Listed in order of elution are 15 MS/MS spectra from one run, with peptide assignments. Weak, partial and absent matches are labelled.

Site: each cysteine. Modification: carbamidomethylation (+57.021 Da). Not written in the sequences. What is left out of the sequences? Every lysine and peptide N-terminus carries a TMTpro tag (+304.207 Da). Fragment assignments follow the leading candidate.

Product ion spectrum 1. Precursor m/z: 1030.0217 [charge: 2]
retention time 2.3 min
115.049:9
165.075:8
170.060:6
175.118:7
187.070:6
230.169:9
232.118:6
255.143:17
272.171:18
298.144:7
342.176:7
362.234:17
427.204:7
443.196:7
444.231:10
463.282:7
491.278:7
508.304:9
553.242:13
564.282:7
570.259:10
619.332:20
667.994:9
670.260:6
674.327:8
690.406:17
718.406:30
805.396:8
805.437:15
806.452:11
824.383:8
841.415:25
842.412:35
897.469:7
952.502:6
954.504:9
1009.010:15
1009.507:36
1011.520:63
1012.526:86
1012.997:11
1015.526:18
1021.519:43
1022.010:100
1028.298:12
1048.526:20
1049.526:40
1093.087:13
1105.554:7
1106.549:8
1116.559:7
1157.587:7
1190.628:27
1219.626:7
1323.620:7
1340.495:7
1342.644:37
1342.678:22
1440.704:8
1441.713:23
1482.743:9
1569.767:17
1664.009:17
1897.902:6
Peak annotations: 175.118 (y1), 255.143 (y2-NH3), 272.171 (y2), 342.176 (y3-NH3), 362.234 (b1), 463.282 (a2), 491.278 (b2), 619.332 (b3), 690.406 (a4), 718.406 (b4), 805.437 (b5), 824.383 (y8-NH3), 841.415 (y8), 954.504 (y9), 1011.520 (y10), 1021.519 (p-NH3^2), 1048.526 (b7), 1105.554 (b8), 1106.549 (b8 13C), 1323.620 (y13-H2O), 1440.704 (y14)
Suggested sequence: GEQVSQN(deam)GLPAEQGSPR
Confidence in the match: 0.98
Other possibilities: none
Calculated mass: 2058.0303 Da
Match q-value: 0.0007
From protein: Spectrin beta chain, non-erythrocytic 1 (SPTBN1, Q01082)
Location: 2124-2140
Species: Homo sapiens

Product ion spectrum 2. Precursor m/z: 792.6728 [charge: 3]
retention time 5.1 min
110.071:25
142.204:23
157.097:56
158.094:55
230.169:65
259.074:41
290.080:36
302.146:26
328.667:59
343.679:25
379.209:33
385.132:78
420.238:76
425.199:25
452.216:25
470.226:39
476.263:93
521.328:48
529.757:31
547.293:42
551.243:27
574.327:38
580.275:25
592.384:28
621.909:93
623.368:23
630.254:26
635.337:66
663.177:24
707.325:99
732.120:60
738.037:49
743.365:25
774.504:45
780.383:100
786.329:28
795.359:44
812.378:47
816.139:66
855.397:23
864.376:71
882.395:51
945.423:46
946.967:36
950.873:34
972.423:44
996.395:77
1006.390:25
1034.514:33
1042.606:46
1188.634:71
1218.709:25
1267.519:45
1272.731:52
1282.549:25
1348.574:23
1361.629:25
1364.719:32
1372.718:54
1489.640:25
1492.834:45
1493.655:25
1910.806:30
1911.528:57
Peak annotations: 158.094 (y1-NH3), 302.146 (internal PGF), 379.209 (y3), 385.132 (internal PDDG), 420.238 (b1), 476.263 (y4), 547.293 (y5), 635.337 (b4), 707.325 (y6), 786.329 (p-H2O^3), 795.359 (b5), 864.376 (b6-H2O), 882.395 (b6), 996.395 (y8)
Suggested sequence: N(deam)GASCSPDDGICECAPGFR selected as M+1
Confidence in the match: 0.60
Other possibilities: none

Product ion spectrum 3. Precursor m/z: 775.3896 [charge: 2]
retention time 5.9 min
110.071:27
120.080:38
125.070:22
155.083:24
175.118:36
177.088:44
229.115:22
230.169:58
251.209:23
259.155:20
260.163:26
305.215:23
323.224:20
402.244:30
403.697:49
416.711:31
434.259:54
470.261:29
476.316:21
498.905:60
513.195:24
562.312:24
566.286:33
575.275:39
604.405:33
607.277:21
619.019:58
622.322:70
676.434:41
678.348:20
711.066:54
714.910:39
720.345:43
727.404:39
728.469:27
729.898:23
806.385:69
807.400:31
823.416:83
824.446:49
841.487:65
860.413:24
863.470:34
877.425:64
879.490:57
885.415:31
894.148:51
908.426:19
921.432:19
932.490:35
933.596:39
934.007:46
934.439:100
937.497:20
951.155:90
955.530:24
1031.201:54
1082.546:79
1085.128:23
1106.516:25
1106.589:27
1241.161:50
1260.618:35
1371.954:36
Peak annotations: 177.088 (y2), 305.215 (cleaved tag), 434.259 (b1), 562.312 (b2), 806.385 (b4), 860.413 (b5-NH3), 877.425 (b5), 934.439 (b6)
Suggested sequence: EQDEAGPVEISA selected as M+1
Confidence in the match: 0.75
Other possibilities: none

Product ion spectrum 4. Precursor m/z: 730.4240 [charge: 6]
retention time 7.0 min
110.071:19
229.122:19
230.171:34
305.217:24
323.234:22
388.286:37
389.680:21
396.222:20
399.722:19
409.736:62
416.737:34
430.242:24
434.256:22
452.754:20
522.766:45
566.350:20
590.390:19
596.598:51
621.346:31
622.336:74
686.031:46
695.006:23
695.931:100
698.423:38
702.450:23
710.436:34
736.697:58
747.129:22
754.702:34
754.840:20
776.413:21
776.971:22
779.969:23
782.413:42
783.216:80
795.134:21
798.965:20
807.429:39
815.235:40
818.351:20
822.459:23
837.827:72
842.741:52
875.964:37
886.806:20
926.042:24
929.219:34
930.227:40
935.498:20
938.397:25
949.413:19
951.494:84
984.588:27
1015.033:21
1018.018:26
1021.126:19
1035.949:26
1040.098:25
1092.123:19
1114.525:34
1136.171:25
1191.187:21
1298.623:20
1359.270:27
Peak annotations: 305.217 (cleaved tag), 622.336 (b3), 695.931 (y10^2), 837.827 (y18^3), 951.494 (b6), 1021.126 (y13^2)
Suggested sequence: TSEITDPAQVSKPTQGSAFKPPVPPRPQAK selected as M+1
Confidence in the match: 0.55
Other possibilities: none

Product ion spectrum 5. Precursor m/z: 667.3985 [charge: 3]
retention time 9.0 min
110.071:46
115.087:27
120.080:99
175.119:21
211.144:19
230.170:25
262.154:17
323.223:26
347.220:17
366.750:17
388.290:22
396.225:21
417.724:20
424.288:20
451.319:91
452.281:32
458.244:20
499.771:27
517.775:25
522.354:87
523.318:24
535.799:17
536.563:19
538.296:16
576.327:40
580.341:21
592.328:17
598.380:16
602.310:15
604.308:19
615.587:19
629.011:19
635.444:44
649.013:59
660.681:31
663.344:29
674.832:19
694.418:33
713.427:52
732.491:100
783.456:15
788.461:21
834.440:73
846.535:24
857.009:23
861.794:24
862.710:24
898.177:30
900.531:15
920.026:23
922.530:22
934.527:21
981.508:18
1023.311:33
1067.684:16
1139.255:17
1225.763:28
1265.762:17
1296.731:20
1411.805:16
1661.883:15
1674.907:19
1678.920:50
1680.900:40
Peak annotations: 120.080 (imm F), 366.750 (y4^2), 396.225 (internal NPLA), 424.288 (a1), 451.319 (y1), 452.281 (b1), 522.354 (y2), 523.318 (b2), 580.341 (b3), 635.444 (y3), 732.491 (y4), 846.535 (y5)
Suggested sequence: FAGRNFRNPLAK selected as M+1
Confidence in the match: 0.85
Other possibilities: FAGRN(deam)FRNPLAK, 0.10
The extra dalton could be deamidation or an isotope peak.
Calculated mass: 1998.1772 Da
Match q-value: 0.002
From protein: Alpha-enolase (ENO1, P06733)
Location: 423-434
Species: Homo sapiens

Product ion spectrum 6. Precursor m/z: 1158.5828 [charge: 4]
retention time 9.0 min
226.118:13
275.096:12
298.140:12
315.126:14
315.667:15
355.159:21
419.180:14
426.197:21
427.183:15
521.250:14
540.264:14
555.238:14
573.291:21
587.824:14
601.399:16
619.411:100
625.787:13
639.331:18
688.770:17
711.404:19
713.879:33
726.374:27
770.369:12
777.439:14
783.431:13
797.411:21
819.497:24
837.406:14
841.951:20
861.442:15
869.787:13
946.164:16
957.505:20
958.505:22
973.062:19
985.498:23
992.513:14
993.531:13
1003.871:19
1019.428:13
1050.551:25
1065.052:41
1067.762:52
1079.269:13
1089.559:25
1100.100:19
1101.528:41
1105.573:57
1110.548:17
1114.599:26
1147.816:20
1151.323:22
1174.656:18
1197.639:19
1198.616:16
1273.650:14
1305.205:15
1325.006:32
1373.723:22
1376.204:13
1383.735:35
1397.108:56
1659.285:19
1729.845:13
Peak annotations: 298.140 (internal PAE), 355.159 (internal EPQ), 426.197 (internal AEPQ), 427.183 (internal PAEE), 540.264 (internal PAEEL), 555.238 (internal PQEAE), 601.399 (y3-H2O), 619.411 (y3), 639.331 (internal PAEELV), 777.439 (b8^2), 819.497 (y5), 841.951 (b9^2), 992.513 (b12^2), 1105.573 (b15-NH3^2), 1373.723 (y10), 1383.735 (b20^2)
Suggested sequence: TEEQKTEVEETAGSVPAEELVEM(ox)DAEPQEAEPAK selected as M+2
Confidence in the match: 0.45
Other possibilities: none

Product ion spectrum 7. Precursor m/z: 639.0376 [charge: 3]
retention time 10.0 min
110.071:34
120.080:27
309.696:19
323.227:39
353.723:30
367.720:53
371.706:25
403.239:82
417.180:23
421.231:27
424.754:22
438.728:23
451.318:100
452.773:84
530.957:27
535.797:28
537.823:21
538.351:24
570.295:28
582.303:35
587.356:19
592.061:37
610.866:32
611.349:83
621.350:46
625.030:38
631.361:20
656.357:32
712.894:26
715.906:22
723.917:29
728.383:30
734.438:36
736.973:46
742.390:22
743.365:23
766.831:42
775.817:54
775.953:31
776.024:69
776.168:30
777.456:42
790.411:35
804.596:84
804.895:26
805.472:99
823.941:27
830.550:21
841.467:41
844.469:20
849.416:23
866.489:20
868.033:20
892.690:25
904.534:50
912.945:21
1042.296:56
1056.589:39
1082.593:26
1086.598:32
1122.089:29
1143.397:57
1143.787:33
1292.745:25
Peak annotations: 371.706 (y3^2), 421.231 (y4^2), 451.318 (y1), 611.349 (y2), 621.350 (b4), 734.438 (b5), 742.390 (y3), 805.472 (b6), 841.467 (y4), 904.534 (b7)
Suggested sequence: TASGIAVVAVMCK
Confidence in the match: 0.99
Other possibilities: none
Calculated mass: 1914.0928 Da
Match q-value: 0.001
From protein: Elongator complex protein 3 (ELP3, Q9H9T3)
Location: 83-95
Species: Homo sapiens

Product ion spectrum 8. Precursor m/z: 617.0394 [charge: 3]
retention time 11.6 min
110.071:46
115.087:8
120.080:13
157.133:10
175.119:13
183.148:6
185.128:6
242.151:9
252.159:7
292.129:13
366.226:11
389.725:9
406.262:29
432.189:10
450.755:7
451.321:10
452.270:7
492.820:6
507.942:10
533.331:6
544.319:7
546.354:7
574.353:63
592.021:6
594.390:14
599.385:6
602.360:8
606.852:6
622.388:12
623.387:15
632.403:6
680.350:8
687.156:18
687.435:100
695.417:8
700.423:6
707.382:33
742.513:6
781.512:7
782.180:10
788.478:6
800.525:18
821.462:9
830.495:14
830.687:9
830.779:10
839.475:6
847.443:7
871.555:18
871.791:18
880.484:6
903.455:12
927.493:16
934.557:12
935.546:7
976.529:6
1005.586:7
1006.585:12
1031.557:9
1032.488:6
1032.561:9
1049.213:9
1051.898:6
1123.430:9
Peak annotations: 175.119 (y1), 406.262 (b1), 546.354 (a3), 574.353 (b3), 687.435 (b4), 800.525 (b5), 847.443 (y6-NH3), 871.555 (b6), 1031.557 (y8-NH3), 1032.561 (y8-NH3 13C)
Suggested sequence: TPALIALRYQLQ(deam)R selected as M+1
Confidence in the match: 0.60
Other possibilities: TPALIALRYQ(deam)LQR selected as M+1, 0.25

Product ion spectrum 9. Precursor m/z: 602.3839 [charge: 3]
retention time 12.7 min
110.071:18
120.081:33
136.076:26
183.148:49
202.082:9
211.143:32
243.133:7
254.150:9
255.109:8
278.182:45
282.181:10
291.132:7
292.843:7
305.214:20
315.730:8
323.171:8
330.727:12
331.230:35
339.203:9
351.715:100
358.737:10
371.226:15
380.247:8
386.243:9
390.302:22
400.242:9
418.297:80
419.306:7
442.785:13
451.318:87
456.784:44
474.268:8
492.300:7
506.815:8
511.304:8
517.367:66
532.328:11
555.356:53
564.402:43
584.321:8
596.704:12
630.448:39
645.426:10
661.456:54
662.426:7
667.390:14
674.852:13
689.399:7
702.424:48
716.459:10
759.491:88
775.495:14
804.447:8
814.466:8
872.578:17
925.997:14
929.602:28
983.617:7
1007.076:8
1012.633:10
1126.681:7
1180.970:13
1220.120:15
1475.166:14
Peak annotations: 183.148 (internal PL-CO), 211.143 (internal PL), 243.133 (internal IE), 305.214 (cleaved tag), 331.230 (y3^2), 390.302 (a1), 418.297 (b1), 451.318 (y1), 517.367 (b2), 564.402 (y2), 596.704 (p-NH3^3), 630.448 (b3), 661.456 (y3), 759.491 (b4), 775.495 (y4), 872.578 (b5), 929.602 (b6), 1012.633 (b7-H2O), 1126.681 (b8-H2O)
Suggested sequence: IVIELGTNPLK
Confidence in the match: 0.99
Other possibilities: none
Calculated mass: 1804.1319 Da
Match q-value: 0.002
From protein: Decorin (DCN, P07585)
Location: 177-187
Species: Homo sapiens

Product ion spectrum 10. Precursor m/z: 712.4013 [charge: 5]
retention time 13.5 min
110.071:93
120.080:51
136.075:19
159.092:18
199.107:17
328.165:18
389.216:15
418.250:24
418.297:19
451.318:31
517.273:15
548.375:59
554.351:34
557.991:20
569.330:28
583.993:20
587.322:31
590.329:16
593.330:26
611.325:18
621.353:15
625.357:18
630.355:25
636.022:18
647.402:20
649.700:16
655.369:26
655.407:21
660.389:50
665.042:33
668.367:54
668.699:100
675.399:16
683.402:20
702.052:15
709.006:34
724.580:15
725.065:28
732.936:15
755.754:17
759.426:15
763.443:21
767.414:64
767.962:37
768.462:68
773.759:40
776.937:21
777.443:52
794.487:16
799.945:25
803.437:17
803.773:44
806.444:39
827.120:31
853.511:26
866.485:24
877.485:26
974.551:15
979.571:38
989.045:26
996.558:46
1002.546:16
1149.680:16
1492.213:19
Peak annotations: 110.071 (imm H), 120.080 (imm F), 389.216 (internal FAAV), 517.273 (y4), 554.351 (b4^2), 587.322 (internal PTFAAV), 593.330 (b10^3), 630.355 (y5), 647.402 (a3), 660.389 (b6^2), 668.699 (y18^3), 675.399 (b3), 767.414 (y6), 777.443 (b8^2), 803.437 (b16^3), 803.773 (b16^3 13C), 827.120 (b17^3), 866.485 (y7), 979.571 (y8), 996.558 (b12^2), 1002.546 (y18^2), 1149.680 (y10)
Suggested sequence: ELQKPDSFHSLTPTFAAVLVHIDNLR selected as M+1
Confidence in the match: 0.98
Other possibilities: none
Calculated mass: 3555.9699 Da
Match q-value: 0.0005
From protein: GDH/6PGL endoplasmic bifunctional protein (H6PD, O95479)
Location: 323-348
Species: Homo sapiens

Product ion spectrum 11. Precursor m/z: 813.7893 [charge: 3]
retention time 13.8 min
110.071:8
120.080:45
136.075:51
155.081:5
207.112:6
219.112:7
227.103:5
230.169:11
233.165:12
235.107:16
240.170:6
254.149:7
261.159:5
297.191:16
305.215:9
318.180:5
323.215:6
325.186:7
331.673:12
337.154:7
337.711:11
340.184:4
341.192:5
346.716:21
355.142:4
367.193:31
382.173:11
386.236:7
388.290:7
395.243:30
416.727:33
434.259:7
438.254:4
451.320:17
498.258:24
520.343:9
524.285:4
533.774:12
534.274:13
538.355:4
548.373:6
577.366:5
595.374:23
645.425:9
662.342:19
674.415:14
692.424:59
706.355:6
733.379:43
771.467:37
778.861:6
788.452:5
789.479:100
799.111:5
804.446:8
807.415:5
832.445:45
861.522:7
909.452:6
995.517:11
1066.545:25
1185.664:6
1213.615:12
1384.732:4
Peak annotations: no assignments
Suggested sequence: unassigned

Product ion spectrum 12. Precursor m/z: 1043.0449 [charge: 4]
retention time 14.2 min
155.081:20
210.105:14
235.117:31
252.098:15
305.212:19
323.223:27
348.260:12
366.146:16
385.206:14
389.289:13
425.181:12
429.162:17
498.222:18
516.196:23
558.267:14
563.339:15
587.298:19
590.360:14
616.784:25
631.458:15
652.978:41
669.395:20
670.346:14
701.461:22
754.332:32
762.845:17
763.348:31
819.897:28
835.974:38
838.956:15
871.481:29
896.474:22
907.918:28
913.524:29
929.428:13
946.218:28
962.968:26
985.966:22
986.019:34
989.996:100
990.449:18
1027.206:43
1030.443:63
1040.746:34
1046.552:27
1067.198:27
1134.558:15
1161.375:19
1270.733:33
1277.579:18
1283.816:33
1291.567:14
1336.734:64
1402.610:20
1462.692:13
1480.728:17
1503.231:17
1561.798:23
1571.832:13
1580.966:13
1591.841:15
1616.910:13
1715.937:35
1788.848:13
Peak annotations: 701.461 (y3), 754.332 (b9-H2O^2), 763.348 (b9^2), 819.897 (b10^2), 990.449 (b5), 1291.567 (b7)
Suggested sequence: DYEFMWN(deam)PHLGYILTCPSNLGTGLRAGVHIK
Confidence in the match: 0.35
Other possibilities: none

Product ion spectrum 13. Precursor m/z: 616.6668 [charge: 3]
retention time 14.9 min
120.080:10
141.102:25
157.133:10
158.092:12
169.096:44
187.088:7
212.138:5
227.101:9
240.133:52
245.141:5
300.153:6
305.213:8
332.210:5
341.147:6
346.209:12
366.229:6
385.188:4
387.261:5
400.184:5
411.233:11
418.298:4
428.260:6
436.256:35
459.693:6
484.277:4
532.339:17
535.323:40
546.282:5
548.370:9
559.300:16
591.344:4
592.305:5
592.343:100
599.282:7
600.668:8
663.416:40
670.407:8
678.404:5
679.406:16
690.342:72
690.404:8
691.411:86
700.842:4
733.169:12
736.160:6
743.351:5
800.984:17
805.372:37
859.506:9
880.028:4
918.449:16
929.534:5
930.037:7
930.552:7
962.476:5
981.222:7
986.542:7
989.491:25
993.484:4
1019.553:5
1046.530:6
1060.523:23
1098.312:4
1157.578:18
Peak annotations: 141.102 (internal PA-CO), 158.092 (y3^2), 169.096 (internal PA), 240.133 (internal PAA), 300.153 (internal ALD), 305.213 (cleaved tag), 385.188 (internal MLT(-h2o)G), 411.233 (y4-NH3), 428.260 (y4), 436.256 (b1), 535.323 (b2), 559.300 (y5), 592.343 (b3), 599.282 (internal PAALDM), 663.416 (a4), 690.342 (y6), 691.411 (b4), 805.372 (y7), 859.506 (b6), 918.449 (y8), 989.491 (y9), 1060.523 (y10), 1157.578 (y11)
Suggested sequence: MVGVPAALDMMLT(-h2o)GR
Confidence in the match: 0.75
Other possibilities: none

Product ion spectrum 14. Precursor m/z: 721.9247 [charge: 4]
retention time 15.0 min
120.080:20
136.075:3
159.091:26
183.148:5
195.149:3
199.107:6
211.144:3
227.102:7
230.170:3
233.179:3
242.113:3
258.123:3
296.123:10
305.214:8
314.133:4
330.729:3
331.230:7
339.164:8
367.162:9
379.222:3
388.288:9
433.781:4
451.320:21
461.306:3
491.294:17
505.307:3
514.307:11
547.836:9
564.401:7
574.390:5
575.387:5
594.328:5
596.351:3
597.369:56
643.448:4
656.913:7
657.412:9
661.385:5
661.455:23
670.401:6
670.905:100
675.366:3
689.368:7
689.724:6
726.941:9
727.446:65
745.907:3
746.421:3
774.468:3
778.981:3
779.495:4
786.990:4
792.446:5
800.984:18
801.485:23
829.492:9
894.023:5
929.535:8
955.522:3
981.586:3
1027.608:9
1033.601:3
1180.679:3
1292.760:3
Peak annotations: 120.080 (imm F), 159.091 (imm W), 183.148 (internal PL-CO), 199.107 (internal PE-CO), 211.144 (internal PL), 227.102 (internal PE), 258.123 (internal WA), 296.123 (internal PES(-h2o)), 305.214 (cleaved tag), 331.230 (y3^2), 367.162 (internal APES(-h2o)), 433.781 (b2^2), 451.320 (y1), 491.294 (b3^2), 505.307 (y7-H2O^2), 514.307 (y7^2), 547.836 (b4^2), 564.401 (y2), 597.369 (b5^2), 643.448 (y3-H2O), 661.455 (y3), 670.905 (b6^2), 727.446 (b7^2), 800.984 (b8^2), 801.485 (b8^2 13C), 894.023 (b9^2), 929.535 (b10^2), 981.586 (b3), 1027.608 (y7)
Suggested sequence: KEDLVFIFWAPES(-h2o)APLK
Confidence in the match: 0.60
Other possibilities: KEDLVFIFWAPE(-h2o)SAPLK, 0.30
The fragments leave the site open.

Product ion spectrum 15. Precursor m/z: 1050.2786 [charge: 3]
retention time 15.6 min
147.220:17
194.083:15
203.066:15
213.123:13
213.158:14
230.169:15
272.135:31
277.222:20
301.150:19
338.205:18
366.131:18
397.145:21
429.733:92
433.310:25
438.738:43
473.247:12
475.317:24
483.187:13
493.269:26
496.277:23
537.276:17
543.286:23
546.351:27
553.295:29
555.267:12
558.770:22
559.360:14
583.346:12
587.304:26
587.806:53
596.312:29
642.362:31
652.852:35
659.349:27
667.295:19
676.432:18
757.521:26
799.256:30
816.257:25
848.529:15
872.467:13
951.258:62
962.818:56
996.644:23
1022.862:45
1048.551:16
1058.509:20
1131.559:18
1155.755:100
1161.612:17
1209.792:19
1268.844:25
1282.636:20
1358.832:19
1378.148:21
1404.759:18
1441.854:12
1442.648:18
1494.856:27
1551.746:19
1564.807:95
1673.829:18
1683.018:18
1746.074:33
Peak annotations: 475.317 (b2), 546.351 (b3), 1155.755 (y7), 1268.844 (y8)
Suggested sequence: GLAENSLDSLVFESLIPKPILQR selected as M+1
Confidence in the match: 0.60
Other possibilities: none

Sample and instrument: The sample was prepared from Homo sapiens. Experimental condition: run type: fraction series; material: spinal cord tissue; extract: high-pH reversed-phase peptide fraction; fraction: 28. Proteolysis was carried out with trypsin. Recorded with HCD fragmentation (instrument: Orbitrap Astral).